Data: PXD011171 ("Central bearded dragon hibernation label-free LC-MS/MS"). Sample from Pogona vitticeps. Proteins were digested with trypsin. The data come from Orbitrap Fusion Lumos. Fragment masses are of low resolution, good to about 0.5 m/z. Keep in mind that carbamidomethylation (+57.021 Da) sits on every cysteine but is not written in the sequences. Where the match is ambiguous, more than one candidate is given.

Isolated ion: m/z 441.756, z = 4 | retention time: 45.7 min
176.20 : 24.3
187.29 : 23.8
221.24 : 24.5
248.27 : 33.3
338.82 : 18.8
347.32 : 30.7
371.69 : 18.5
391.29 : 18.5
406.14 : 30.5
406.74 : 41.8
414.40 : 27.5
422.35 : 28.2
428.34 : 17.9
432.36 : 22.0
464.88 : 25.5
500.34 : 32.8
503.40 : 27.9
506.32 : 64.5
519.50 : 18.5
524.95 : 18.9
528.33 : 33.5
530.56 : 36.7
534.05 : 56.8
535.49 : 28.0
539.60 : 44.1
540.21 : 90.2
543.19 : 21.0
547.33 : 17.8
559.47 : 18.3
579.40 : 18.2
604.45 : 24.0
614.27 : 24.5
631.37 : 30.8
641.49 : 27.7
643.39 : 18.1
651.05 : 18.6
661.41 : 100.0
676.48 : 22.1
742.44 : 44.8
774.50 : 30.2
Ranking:
#1 FTLREGGKTIGTGVVTK - 0.99
Mods: none; Monoisotopic mass: 1762.9941 Da; Cleavages seen: 7 of 16; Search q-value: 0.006; Taxon: Pogona vitticeps; Neutral mass: 1762.995 Da; Order not fixed by the main ion series: F1-E5, G6-T9, G13-V14, T16-K17
Fragment assignments:
a2	221.24
y2	248.27
y3	347.32
y4-H2O	428.34
y5	503.40
y15+++ or b15+++	506.32
y12++	559.47
y6	604.45
b12++	631.37
b13-H2O++	651.05
y7	661.41
a6	676.48
y8	774.50